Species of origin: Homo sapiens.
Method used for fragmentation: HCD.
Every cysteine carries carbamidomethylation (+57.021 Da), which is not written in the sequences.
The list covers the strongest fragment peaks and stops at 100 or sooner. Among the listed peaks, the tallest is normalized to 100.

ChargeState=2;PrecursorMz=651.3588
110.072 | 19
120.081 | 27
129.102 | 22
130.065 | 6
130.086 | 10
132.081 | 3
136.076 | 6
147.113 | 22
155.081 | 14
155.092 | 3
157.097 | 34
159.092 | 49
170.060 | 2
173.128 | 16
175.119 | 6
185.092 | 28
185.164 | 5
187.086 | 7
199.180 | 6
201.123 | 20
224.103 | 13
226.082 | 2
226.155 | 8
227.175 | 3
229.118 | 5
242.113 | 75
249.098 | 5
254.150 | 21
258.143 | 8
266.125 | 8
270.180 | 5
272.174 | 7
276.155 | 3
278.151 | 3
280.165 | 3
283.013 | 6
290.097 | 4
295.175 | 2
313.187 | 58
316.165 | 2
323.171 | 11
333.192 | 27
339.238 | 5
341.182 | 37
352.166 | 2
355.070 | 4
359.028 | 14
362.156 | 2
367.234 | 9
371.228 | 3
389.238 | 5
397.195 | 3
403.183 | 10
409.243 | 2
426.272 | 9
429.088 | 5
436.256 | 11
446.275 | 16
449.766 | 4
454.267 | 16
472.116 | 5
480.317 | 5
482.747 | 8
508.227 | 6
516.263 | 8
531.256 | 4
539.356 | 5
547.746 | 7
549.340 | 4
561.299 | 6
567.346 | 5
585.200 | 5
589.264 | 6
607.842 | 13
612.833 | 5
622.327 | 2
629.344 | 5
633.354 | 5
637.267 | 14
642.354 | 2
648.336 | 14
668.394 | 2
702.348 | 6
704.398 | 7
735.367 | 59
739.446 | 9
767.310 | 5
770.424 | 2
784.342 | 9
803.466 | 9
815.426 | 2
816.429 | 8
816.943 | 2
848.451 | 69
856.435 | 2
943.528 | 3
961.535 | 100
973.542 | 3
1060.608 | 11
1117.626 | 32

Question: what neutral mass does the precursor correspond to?
1300.703 Da [(m/z − 1.00728) × 2].

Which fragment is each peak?
y1 = 147.113; y2 = 333.192; y3 = 446.275; y4 = 561.299; y5 = 648.336; y6 = 735.367; y7 = 848.451; y8 = 961.535; y9 = 1060.608; y10 = 1117.626; y11^2+ = 607.842; b2 = 185.092; b3 = 242.113; b4 = 341.182; b5 = 454.267; b6 = 567.346; b9 = 856.435; y1-18 = 129.102; y1-17 = 130.086; y2-17 = 316.165; y8-18 = 943.528; b3-18 = 224.103; b4-18 = 323.171; b5-18 = 436.256; b6-18 = 549.340; a2 = 157.097; a4 = 313.187; a5 = 426.272; a6 = 539.356; prec-18^2+ = 642.354; int PG = 155.081; int LS-28 = 173.128; int LL-28 = 199.180; int LS = 201.123; int LL = 227.175; int DL = 229.118; int PGV = 254.150; int GVL = 270.180; int SSD = 290.097; int PGVL = 367.234; int LSSD = 403.183; int PGVLL = 480.317; Imm-W = 159.092

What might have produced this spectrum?
* SPGVLLSSDLWK: 0.99

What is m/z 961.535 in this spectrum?
The peak at m/z 961.535 belongs to y8, i.e. the last 8 residues (LLSSDLWK), charge 1+.